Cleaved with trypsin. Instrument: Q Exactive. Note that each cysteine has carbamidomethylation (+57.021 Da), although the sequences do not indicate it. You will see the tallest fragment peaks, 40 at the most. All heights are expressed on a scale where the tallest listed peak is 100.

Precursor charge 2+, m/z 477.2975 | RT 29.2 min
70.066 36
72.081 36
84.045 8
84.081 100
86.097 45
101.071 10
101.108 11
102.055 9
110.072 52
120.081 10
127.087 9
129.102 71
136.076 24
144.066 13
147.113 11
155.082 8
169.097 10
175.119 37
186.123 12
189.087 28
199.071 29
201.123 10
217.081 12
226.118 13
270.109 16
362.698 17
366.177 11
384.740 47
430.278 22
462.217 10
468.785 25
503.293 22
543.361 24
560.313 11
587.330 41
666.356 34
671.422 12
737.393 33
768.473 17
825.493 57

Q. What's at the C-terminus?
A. Arginine (R)

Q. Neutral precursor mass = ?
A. 952.580 Da, the result of (m/z minus 1.00728) times 2.

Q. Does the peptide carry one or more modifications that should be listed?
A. No.

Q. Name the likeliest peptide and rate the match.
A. KGPQIAAIR (prob. 0.99)

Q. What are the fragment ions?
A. 175.12 y1 +R, 430.28 y4 +AAI, 543.36 y5 +I, 671.42 y6 +Q, 768.47 y7 +P, 384.74 y7^2, 825.49 y8 +G, 186.12 b2 +KG, 169.10 b2-NH3, 101.11 a1, 468.79 prec-NH3^2, 70.07 immonium P, 84.05 immonium Q-NH3, 84.08 immonium K-NH3, 86.10 immonium L/I, 101.07 immonium Q

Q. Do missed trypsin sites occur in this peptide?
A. 1 missed, following K1.

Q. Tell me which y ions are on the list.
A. y1, y4, y5, y6, y7 and y8.

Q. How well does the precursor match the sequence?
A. Compared with the calculated m/z (477.2982), the error amounts to -1.4 ppm.